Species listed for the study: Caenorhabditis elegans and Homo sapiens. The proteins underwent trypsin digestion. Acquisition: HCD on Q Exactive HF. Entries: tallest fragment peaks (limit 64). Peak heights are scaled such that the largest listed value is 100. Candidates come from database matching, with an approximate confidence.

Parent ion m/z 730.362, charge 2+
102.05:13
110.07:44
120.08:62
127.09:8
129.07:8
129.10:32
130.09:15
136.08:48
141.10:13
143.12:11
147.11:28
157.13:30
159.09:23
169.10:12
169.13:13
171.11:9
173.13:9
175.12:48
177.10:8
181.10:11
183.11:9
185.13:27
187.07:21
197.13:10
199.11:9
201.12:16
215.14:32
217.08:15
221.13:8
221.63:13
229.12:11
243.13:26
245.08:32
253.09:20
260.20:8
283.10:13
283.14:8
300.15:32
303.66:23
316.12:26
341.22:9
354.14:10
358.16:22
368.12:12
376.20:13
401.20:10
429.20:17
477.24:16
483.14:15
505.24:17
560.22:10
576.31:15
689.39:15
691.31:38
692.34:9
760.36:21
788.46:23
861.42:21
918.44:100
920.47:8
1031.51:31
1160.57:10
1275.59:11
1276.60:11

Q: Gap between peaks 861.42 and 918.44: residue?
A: The spacing comes out at 57.02. That corresponds to glycine (G), residue mass 57.02.

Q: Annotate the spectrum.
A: 175.12 y1 +R; 376.20 y3 +NS; 505.24 y4 +E; 691.31 y5 +W; 861.42 y7 +GL; 918.44 y8 +G; 1160.57 y10 +EL; 1275.59 y11 +D; 185.13 b2 +LA; 300.15 b3 +D; 429.20 b4 +E; 157.13 a2; 401.20 a4; 316.12 int(ADE); 341.22 int(LGGL); 358.16 int(DEL); 102.05 E immonium; 159.09 W immonium; 1276.60 y11 13C

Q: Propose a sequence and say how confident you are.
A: LADELGGLWENSR (confidence 0.99)

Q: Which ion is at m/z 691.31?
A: The peak at m/z 691.31 is the ion y5, which here means the last 5 residues (WENSR), charge 1+.

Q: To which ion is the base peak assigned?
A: m/z 918.44 represents y8, namely the last 8 residues (GGLWENSR), charge 1+.

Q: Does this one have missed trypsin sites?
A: It has none.

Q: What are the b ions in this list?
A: b2, b3 and b4.